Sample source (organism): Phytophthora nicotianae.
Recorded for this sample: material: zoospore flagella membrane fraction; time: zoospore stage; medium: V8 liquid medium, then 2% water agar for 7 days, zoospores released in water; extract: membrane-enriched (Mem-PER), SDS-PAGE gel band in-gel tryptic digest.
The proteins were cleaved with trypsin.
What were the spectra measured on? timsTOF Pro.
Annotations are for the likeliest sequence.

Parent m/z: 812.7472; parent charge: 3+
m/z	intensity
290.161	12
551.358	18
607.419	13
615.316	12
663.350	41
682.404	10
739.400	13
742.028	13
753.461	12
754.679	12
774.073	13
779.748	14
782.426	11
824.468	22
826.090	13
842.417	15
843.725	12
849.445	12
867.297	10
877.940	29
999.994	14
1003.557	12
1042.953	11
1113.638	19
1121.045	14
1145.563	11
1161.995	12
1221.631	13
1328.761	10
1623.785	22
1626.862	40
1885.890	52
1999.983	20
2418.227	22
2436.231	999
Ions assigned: 2436.231: p | 1885.890: y_18 | 663.350: y_12++ | 877.940: y_17++ | 824.468: b_8 | 551.358: b_5 | 842.417: y_16++ | 999.994: y_19++ | 849.445: b_16++ | 1145.563: b_22++ | 682.404: b_6
Top hit: VPQLLMAAGDDPDFVKPDGSVHK
Conf.: probable
Elemental formula: C108H170N28O34S; Calculated monoisotopic mass: 2435.2155 Da; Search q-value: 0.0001; Residues whose order the peaks leave open: V1-L4, G9-D11, P12-K16, P17-H22